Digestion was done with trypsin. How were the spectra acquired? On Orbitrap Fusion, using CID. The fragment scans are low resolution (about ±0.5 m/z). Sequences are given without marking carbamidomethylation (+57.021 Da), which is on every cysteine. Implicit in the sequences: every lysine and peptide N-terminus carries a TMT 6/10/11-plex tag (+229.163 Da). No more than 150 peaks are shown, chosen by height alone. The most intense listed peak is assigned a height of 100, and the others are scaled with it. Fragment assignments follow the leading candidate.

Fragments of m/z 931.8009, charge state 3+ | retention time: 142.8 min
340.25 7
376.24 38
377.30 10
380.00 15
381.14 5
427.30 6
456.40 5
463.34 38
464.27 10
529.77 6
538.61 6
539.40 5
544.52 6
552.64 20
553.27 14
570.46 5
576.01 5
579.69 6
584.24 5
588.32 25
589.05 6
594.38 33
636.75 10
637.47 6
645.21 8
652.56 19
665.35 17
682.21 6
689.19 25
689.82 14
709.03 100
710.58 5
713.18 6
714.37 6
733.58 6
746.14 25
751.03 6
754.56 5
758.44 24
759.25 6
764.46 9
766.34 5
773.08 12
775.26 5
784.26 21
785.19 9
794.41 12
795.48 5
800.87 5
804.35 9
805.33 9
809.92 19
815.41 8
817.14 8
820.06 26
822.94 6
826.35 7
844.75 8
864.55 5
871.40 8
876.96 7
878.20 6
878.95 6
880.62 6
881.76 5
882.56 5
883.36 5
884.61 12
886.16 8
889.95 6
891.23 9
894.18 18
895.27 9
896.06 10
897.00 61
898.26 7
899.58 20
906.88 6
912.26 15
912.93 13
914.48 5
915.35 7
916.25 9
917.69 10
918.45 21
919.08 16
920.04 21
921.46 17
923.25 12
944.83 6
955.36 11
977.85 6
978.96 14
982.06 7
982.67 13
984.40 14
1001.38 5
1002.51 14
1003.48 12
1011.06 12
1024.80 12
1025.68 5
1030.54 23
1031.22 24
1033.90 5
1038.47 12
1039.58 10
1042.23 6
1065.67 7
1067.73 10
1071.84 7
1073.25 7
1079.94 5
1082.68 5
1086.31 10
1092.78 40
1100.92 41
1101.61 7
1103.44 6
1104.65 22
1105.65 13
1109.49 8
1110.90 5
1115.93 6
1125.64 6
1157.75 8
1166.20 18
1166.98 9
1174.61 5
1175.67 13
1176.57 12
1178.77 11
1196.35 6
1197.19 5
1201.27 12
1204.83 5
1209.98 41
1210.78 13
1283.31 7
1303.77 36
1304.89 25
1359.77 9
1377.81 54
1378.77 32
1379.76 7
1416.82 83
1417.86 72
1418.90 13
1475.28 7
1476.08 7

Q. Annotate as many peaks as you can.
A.
376.24	y1
377.30	y1+i
463.34	y2
464.27	y2+i
594.38	y3
665.35	y4
689.82	y10^2
709.03	b10^2
746.14	y11^2
794.41	y5
795.48	y5+i
804.35	b5
809.92	y12^2
918.45	b6
1038.47	y7
1039.58	y7+i
1100.92	b17^2
1104.65	b7
1105.65	b7+i
1166.20	b18^2
1175.67	b8
1209.98	b19^2
1303.77	b9
1304.89	b9+i
1377.81	y10
1378.77	y10+i
1416.82	b10
1417.86	b10+i

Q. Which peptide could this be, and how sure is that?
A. SLDCVNWAQLPEIDEEAMSK
Estimated confidence: 0.99
Close rivals: n/a

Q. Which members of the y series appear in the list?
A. y1, y2, y3, y4, y5, y7, y10, y11 and y12.

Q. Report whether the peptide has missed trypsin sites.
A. No missed cleavages.

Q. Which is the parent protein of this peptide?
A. Radial spoke head protein 9 homolog (PAPYR_6266, A0ABQ8UFW8), residues 71 to 90.